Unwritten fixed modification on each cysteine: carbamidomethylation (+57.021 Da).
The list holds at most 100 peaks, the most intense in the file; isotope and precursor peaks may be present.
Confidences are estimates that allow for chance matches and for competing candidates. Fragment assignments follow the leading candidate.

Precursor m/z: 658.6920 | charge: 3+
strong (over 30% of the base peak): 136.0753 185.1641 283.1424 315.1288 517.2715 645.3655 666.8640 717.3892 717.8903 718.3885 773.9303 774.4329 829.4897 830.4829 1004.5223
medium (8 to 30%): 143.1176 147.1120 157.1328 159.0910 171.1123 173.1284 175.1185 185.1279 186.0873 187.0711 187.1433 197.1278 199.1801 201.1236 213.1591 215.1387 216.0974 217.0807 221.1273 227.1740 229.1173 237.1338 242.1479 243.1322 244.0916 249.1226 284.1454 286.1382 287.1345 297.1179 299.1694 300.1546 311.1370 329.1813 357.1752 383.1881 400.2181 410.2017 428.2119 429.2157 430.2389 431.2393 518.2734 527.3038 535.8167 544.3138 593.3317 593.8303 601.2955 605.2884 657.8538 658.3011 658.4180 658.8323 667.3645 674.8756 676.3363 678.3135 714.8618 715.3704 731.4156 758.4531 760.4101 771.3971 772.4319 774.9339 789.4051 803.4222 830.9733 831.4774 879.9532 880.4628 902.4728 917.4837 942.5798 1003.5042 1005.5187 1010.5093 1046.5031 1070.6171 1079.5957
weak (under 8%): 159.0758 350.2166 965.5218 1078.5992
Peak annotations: 175.1185 y1, 430.2389 y4, 517.2715 y5, 645.3655 y6, 758.4531 y7, 829.4897 y8, 1070.6171 y10, 535.8167 y10^2, 593.3317 y11^2, 666.8640 y12^2, 717.3892 y13^2, 773.9303 y14^2, 186.0873 b3, 315.1288 b4, 428.2119 b5, 789.4051 b8, 527.3038 y10-NH3^2, 297.1179 b4-H2O, 410.2017 b5-H2O, 771.3971 b8-H2O, 287.1345 a4, 400.2181 a5, 157.1328 internal-LA-CO, 159.0758 internal-TG, 185.1279 internal-LA, 187.0711 internal-GE, 187.1433 internal-IT-CO, 197.1278 internal-IT-H2O, 199.1801 internal-II-CO, 215.1387 internal-IT, 216.0974 internal-DQ-CO, 221.1273 internal-TF-CO, 227.1740 internal-II, 242.1479 internal-QL, 243.1322 internal-EI, 244.0916 internal-DQ, 249.1226 internal-TF, 286.1382 internal-SPT, 300.1546 internal-GEI, 357.1752 internal-DQL, 429.2157 b5 iso1, 431.2393 y4 iso1, 518.2734 y5 iso1, 593.8303 y11^2 iso1, 667.3645 y12^2 iso1, 717.8903 y13^2 iso1, 718.3885 y13^2 iso2, 774.4329 y14^2 iso1, 774.9339 y14^2 iso2
Candidates:
1) AGGEIITFDQLALKSPTGR | secure
Mods: none
Calculated monoisotopic mass: 1973.0582 Da
Precursor mass error: -2.0 ppm
Backbone bonds with an ion: 13 of 18
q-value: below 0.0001
Source protein: Large ribosomal subunit protein eL18 (103315334, A0A7M7H1R7)
Organism: Nasonia vitripennis
Order not shown by the fragments: A1-G3, Q10-L11, P16-G18

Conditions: The origin of the sample is Nasonia vitripennis. Proteolytic enzyme: trypsin. Note that the instrument was Q Exactive HF.